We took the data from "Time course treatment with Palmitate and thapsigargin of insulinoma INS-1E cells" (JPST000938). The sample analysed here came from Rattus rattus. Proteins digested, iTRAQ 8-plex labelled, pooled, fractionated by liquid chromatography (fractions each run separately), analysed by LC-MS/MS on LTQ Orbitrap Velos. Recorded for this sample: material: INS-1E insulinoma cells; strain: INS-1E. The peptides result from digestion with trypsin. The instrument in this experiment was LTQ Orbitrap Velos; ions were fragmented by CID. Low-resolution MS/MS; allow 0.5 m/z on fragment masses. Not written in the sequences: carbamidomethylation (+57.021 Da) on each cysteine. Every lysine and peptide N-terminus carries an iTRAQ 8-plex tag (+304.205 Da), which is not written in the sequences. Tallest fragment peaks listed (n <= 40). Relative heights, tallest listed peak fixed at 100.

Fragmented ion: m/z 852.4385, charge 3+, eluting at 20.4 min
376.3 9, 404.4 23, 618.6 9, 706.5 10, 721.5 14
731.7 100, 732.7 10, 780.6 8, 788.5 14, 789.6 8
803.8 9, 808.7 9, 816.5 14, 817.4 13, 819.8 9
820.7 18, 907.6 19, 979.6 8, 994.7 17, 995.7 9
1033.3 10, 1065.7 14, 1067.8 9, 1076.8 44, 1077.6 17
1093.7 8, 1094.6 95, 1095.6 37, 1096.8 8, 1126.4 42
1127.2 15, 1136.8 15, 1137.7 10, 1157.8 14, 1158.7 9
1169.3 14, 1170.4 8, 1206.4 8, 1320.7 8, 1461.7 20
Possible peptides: {"VSTNGSEDPEVAASGENKR": "99%"}
Mods: only the fixed ones
Calculated monoisotopic mass: 2554.3084 Da
Mass error: -5.8 ppm
Share of listed intensity explained: 65%
Neutral mass: 2554.294 Da
Residues whose order the peaks leave open: T3-N4, G5-E7, P9-E10, G15-E16, N17-R19
Annotation:
376.3  a1
404.4  b1
618.6  y9^2
706.5  b4
721.5  y3
731.7  y11^2
907.6  y5
979.6  b7
994.7  y6
995.7  y6 M+1
1033.3  y17^2
1065.7  y7
1067.8  y18-18^2
1076.8  y18^2
1094.6  b8
1095.6  b8 M+1
1136.8  y8
1137.7  y8 M+1
1320.7  b10
1461.7  y11